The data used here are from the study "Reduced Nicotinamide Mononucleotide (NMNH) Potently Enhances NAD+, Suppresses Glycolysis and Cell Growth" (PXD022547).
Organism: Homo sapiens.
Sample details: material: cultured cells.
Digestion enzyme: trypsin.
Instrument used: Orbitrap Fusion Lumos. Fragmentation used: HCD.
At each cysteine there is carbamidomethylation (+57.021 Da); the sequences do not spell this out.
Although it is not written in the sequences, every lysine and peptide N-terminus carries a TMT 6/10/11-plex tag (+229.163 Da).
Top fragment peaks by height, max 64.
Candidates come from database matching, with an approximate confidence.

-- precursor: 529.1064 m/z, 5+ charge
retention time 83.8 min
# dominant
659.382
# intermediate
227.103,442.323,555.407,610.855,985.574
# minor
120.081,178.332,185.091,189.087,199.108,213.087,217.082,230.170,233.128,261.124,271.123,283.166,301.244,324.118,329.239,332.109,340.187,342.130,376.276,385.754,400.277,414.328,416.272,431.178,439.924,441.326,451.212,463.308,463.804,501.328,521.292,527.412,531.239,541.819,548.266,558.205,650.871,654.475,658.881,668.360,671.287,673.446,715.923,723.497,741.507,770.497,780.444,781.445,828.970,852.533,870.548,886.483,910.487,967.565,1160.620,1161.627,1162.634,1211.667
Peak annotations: 376.28 (y1) | 463.31 (y2) | 673.45 (y4) | 770.50 (y5) | 385.75 (y5 2+) | 463.80 (y6 2+) | 610.86 (y8 2+) | 659.38 (y9 2+) | 439.92 (y9 3+) | 715.92 (y10 2+) | 780.44 (y11 2+) | 828.97 (y12 2+) | 886.48 (y13 2+) | 329.24 (b1) | 442.32 (b2) | 555.41 (b3) | 654.48 (b4) | 741.51 (b5) | 870.55 (b6) | 985.57 (b7) | 1211.67 (b9) | 650.87 (y9-NH3 2+) | 723.50 (b5-H2O) | 852.53 (b6-H2O) | 967.57 (b7-H2O) | 301.24 (a1) | 414.33 (a2) | 527.41 (a3) | 185.09 (internal DP-CO) | 189.09 (internal SE-CO) | 199.11 (internal PE-CO) | 213.09 (internal DP) | 217.08 (internal SE) | 227.10 (internal PE) | 233.13 (internal PY-CO) | 261.12 (internal PY) | 324.12 (internal EDP-H2O) | 332.11 (internal SED) | 340.19 (internal PEL) | 342.13 (internal EDP) | 431.18 (internal VSED) | 451.21 (internal YMR) | 548.27 (internal PYMR) | 230.17 (intact tag)
Proposed sequence: VLIVSEDPELPYMRPPLSK
Estimated probability: 99%
Modified residues: only the fixed ones
Chemical formula: C116[13C]8H203N25[15N]2O33S
Monoisotopic mass: 2640.4966 Da
Share of listed intensity explained: 88%
Protein's organism: Homo sapiens
Neutral mass: 2640.496 Da
Residues the ladder does not order: Y12-M13, P16-L17